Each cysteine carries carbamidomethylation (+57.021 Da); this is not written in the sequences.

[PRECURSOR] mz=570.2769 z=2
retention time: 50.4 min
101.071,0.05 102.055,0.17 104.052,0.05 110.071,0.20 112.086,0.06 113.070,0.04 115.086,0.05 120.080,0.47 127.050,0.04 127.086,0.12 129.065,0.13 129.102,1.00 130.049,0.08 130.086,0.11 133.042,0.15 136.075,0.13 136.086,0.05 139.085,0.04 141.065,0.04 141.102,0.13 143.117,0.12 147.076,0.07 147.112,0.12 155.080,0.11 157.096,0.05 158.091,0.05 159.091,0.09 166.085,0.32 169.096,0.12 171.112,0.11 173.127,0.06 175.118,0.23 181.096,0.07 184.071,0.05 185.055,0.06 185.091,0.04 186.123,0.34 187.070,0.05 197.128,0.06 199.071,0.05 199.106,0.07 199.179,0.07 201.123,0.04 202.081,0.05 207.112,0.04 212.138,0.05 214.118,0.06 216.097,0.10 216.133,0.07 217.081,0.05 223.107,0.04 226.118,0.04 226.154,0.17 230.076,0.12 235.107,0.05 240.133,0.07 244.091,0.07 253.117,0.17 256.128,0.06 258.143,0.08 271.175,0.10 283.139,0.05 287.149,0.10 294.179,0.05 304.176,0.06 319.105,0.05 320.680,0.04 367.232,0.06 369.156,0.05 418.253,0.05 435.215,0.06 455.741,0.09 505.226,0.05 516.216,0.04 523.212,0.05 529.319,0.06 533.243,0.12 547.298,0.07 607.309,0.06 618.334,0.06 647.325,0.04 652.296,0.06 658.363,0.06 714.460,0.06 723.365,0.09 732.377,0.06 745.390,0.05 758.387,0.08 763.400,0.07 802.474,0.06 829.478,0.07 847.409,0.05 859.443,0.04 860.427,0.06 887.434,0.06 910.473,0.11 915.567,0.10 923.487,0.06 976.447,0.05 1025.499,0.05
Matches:
#1 NDFRPKESF | firm, 99%
PTMs: none
Formula: C51H74N14O16
Calculated mass: 1138.5407 Da
Explained intensity: 25%
Backbone bonds with an ion: 7 of 8
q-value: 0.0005
Protein: Uncharacterized protein YabR (yabR, P37560)
Taxon: Bacillus subtilis
Peptide ends: one end was not made by the enzyme
Stretches of unproven order: P5-K6
Labelled peaks: 166.085 y1, 253.117 y2, 607.309 y5, 763.400 y6, 910.473 y7, 455.741 y7^2+, 1025.499 y8, 230.076 b2, 533.243 b4, 758.387 b6, 887.434 b7, 235.107 y2-H2O, 745.390 y6-H2O, 516.216 b4-NH3, 435.215 b7-H2O^2+, 202.081 a2, 859.443 a7, 529.319 int FRPK, 102.055 immonium E, 112.086 immonium R-NH3, 120.080 immonium F

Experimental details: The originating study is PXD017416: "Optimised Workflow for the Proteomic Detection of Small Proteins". organism=Bacillus subtilis subsp. subtilis str. 168. The sample: strain: 168 trp+; material: cells (intracellular proteins); extract: Lys-C digest; method: Q Exactive, HCD. Fragmented using HCD.